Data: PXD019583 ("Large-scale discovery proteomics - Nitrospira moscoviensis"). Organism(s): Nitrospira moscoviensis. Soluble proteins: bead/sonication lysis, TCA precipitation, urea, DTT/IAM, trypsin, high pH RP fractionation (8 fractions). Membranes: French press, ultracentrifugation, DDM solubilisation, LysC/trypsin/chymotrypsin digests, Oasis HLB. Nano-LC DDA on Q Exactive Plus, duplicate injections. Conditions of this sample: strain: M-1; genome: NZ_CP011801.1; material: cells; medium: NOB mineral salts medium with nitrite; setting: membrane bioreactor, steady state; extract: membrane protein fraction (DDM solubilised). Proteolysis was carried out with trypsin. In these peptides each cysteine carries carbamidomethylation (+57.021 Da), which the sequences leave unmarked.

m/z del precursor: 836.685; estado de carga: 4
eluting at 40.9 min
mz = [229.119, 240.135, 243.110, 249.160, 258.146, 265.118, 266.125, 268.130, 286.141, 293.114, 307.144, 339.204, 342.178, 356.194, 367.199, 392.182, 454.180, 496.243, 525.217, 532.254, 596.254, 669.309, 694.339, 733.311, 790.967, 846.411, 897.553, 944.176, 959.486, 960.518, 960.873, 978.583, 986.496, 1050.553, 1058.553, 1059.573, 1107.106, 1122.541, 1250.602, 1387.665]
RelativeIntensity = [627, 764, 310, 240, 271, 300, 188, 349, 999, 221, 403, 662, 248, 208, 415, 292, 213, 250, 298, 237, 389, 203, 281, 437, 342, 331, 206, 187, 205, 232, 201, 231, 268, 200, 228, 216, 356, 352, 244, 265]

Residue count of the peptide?
29 amino acid residues.

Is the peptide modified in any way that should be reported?
Yes, the peptide has oxidation on M27.

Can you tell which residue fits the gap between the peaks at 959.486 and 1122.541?
Difference 163.055, in line with tyrosine (Y) (residue mass 163.063).

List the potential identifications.
  EGVVEYLNQVLKAELTAVHQYLLHAAM(ox)CK 99%

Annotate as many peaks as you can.
307.14 is y2, 454.18 is y3, 525.22 is y4, 596.25 is y5, 733.31 is y6, 846.41 is y7, 959.49 is y8, 1122.54 is y9, 1250.60 is y10, 1387.67 is y11, 694.34 is y11^2+, 496.24 is y12^3+, 986.50 is y17^2+, 1050.55 is y18^2+, 944.18 is y24^3+, 286.14 is b3, 532.25 is y5-CH4SO, 1058.55 is y9-CH4SO, 268.13 is b3-H2O, 367.20 is b4-H2O, 258.15 is a3, 229.12 is VE internal, 243.11 is NQ internal, 265.12 is EY-CO internal, 266.13 is HQ internal, 293.11 is EY internal, 342.18 is NQV internal, 356.19 is LNQ internal, 392.18 is VEY internal

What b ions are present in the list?
b3.

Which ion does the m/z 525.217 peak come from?
What appears at m/z 525.217 is y4, namely the last 4 residues (AMCK), charge 1+.

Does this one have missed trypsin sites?
1 missed: after K12.

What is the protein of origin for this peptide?
Bacterioferritin (bfrA, A0A0K2G9N6), residues 5 to 33.